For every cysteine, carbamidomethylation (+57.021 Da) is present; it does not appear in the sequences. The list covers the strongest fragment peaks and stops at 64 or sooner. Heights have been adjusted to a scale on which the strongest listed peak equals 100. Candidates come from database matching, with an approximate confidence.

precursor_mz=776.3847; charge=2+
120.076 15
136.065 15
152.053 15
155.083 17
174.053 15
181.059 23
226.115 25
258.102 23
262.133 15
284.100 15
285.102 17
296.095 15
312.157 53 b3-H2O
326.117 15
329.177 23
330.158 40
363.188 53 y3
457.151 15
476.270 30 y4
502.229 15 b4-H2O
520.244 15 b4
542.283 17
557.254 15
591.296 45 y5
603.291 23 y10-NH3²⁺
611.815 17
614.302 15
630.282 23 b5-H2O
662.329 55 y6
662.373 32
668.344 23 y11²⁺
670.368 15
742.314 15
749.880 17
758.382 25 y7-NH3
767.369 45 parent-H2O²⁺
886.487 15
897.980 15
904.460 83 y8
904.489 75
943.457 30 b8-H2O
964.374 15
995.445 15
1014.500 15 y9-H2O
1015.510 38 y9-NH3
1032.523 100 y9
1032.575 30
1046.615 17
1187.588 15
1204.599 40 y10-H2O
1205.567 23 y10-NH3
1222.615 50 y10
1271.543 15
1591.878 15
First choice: ESLW(+3.99)QELADITDK (prob. 0.90)
PTMs: oxidation to kynurenine on W4
Calculated mass: 1550.7464 Da
Matched intensity: 54%
Bonds covered: 8 of 12
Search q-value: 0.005
Source protein: Uncharacterized protein YbeL (ybeL, P0AAU1)
Protein positions: 84-96
Observed mass: 1550.755 Da

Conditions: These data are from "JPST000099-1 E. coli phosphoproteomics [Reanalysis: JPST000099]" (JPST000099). Source organism: Escherichia coli. The sample: extract: phosphopeptide enrichment. Digestion of the proteins employed trypsin. For these measurements the instrument was TripleTOF 5600.